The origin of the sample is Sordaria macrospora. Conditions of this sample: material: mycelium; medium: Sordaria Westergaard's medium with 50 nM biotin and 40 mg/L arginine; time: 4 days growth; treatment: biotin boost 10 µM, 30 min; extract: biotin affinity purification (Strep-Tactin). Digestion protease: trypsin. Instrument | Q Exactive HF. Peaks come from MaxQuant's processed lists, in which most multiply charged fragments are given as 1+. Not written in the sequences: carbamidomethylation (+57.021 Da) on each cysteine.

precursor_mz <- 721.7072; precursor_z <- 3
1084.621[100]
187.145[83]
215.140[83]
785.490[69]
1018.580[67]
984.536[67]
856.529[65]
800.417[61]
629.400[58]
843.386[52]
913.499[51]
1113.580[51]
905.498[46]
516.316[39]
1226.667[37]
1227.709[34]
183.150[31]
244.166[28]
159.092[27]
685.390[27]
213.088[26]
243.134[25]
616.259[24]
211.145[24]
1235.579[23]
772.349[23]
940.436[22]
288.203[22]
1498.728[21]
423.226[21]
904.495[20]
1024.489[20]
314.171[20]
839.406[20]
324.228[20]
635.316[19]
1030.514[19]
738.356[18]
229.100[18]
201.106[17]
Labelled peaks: {"y9": 1030.514}
Call: HLEDVGQQLIEDNIVAVS[+27.9949]R (30%)
Neutral mass: 2162.100 Da